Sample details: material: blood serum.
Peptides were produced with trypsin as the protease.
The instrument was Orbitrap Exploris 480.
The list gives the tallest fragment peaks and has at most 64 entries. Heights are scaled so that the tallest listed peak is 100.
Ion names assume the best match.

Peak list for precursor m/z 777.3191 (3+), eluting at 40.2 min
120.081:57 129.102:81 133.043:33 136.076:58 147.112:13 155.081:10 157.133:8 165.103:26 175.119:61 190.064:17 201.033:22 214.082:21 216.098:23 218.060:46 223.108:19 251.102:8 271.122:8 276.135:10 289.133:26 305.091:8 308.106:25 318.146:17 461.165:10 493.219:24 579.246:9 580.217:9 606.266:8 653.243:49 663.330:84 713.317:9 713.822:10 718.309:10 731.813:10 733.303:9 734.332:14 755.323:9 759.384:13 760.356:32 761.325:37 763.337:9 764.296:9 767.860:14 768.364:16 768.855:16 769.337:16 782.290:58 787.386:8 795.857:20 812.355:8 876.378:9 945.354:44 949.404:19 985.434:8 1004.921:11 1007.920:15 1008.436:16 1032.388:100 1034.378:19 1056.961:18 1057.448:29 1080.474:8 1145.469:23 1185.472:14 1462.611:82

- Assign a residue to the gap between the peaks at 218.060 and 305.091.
  The spacing of 87.031 matches serine (S), whose residue mass is 87.032.

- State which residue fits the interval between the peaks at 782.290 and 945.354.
  Gap: 163.064 | Match: tyrosine (Y) | Residue mass: 163.063

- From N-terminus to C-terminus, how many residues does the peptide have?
  19 residues.

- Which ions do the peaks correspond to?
  175.119 is y1, 493.219 is y4, 653.243 is y5, 782.290 is y6, 945.354 is y7, 1032.388 is y8, 1145.469 is y9, 1462.611 is y12, 731.813 is y12(2+), 795.857 is y13(2+), 949.404 is y15(2+), 1056.961 is y17(2+), 218.060 is b2, 305.091 is b3, 580.217 is b5, 1185.472 is b10, 1004.921 is y16-NH3(2+), 1034.378 is b17-NH3(2+), 190.064 is a2, 155.081 is int PG, 216.098 is int SQ, 223.108 is int SY-CO, 251.102 is int SY, 276.135 is int QF, 289.133 is int C(cam)K, 308.106 is int FC(cam), 318.146 is int PGY, 120.081 is imm. F, 133.043 is imm. C(cam), 136.076 is imm. Y

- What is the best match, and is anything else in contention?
  GC(cam)SQFC(cam)KPGYISYEC(cam)SC(cam)AR
Est. probability: 99%

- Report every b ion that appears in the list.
  b2, b3, b5 and b10.

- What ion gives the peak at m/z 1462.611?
  The peak at m/z 1462.611 is the ion y12, which here means the last 12 residues (PGYISYECSCAR), charge 1+.

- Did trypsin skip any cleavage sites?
  No, none.

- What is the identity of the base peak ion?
  It is y8 at m/z 1032.388: the last 8 residues (SYECSCAR), charge 1+.